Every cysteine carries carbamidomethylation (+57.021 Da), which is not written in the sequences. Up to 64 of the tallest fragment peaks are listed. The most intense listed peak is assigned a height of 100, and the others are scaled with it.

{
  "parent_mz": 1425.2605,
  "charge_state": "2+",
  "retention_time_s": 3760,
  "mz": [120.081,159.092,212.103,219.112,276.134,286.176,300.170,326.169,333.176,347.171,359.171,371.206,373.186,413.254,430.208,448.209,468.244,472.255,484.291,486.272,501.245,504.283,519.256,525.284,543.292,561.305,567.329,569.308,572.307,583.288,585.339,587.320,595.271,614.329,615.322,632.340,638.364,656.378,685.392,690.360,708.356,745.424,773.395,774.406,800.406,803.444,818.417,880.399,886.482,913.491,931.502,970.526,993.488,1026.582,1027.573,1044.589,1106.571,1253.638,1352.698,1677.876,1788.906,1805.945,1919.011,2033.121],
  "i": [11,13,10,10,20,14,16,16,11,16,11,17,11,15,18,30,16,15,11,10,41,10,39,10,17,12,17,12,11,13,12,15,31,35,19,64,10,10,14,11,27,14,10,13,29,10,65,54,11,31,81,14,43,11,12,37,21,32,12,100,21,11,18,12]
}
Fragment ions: 333.176 y3; 595.271 y5; 708.356 y6; 880.399 y8; 993.488 y9; 1106.571 y10; 1253.638 y11; 1352.698 y12; 1677.876 y15; 1805.945 y16; 1919.011 y17; 219.112 b2; 347.171 b3; 519.256 b5; 632.340 b6; 818.417 b7; 931.502 b8; 1044.589 b9; 1788.906 y16-NH3; 430.208 b4-H2O; 501.245 b5-H2O; 614.329 b6-H2O; 800.406 b7-H2O; 913.491 b8-H2O; 1026.582 b9-H2O; 276.134 internal-FQ; 286.176 internal-TAL; 300.170 internal-LW; 326.169 internal-PEV; 371.206 internal-ALW; 413.254 internal-LWL; 468.244 internal-LQPE; 472.255 internal-TALW; 484.291 internal-ALWL; 572.307 internal-PEVVF; 685.392 internal-PEVVFI; 120.081 imm F; 159.092 imm W
Best candidate: AFQTALWLLQPEVVFILGDIFDEGK
How sure: 99%
Monoisotopic mass: 2848.5051 Da
Precursor error: +0.5 ppm
Measured neutral mass: 2848.506 Da
Order not shown by the fragments: A1-F2, T4-A5, P11-V13, G18-D19, F21-D22, E23-K25

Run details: The sample material stems from Homo sapiens. The peptides come from proteins digested with trypsin. Dissociation method: HCD.